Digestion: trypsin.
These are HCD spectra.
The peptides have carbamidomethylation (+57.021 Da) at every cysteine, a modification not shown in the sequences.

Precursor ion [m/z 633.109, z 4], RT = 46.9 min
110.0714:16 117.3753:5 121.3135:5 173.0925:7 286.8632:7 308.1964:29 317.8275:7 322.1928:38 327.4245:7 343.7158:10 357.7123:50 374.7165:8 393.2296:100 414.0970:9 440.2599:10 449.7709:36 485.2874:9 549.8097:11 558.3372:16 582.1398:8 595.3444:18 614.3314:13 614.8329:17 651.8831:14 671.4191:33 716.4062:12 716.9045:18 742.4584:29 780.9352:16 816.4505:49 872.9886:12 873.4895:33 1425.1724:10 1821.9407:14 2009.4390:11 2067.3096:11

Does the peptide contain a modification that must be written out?
Nope.

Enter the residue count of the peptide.
The peptide is 24 residues long.

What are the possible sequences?
HRLVHAALAEELGGPVHALAIQAR (prob. 99%)

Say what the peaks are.
558.3372 -> y5, 671.4191 -> y6, 742.4584 -> y7, 440.2599 -> y8^2, 595.3444 -> y12^2, 651.8831 -> y13^2, 716.4062 -> y14^2, 780.9352 -> y15^2, 816.4505 -> y16^2, 872.9886 -> y17^2, 322.1928 -> b5^2, 357.7123 -> b6^2, 393.2296 -> b7^2, 449.7709 -> b8^2, 485.2874 -> b9^2, 549.8097 -> b10^2, 614.3314 -> b11^2, 110.0714 -> Imm-H, 614.8329 -> b11^2 isotope, 716.9045 -> y14^2 isotope

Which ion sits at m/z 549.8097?
The annotation at m/z 549.8097 is b10^2, which stands for the first 10 residues (HRLVHAALAE), charge 2+.